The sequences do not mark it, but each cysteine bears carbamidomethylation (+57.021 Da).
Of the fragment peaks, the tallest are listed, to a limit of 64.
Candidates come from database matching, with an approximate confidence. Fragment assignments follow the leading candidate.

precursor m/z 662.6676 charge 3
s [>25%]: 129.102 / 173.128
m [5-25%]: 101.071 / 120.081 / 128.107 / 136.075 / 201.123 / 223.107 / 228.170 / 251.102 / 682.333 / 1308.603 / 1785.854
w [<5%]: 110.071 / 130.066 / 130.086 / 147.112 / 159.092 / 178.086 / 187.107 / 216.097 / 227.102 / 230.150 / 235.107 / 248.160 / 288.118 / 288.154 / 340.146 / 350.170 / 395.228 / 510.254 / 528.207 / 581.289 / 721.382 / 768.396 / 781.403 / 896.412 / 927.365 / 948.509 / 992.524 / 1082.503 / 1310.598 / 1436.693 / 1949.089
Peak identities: y1 147.112; y2 248.160; y3 395.228; y4 510.254; y5 581.289; y6 682.333; y7 781.403; y9 1082.503; y11 1308.603; y12 1436.693; y13++ 768.396; y15 1785.854; b2 201.123; b3 288.154; y1-H2O 129.102; y1-NH3 130.086; y2-H2O 230.150; a2 173.128; internal VS 187.107; internal SY-CO 223.107; internal PE 227.102; internal VK 228.170; internal SY 251.102; internal TAD 288.118; internal VSY 350.170; internal PEWD 528.207; Imm-F 120.081; Imm-Y 136.075; Imm-W 159.092
Likeliest peptide: TVSYVKPEWDVTADFTK
Posterior probability: 99%
Runners-up: none in contention
Formula: C92H136N20O29 | Calculated monoisotopic mass: 1984.9782 Da | Precursor mass error: +1.4 ppm | Cleavages seen: 13 of 16 | Observed mass: 1984.981 Da | Order taken from the database: T1-V2, P7-E8, W9-D10

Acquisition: Proteolysis: trypsin. The instrument in this experiment was Q Exactive. Fragment m/z values are singly charged equivalents where a charge could be assigned, and as recorded otherwise.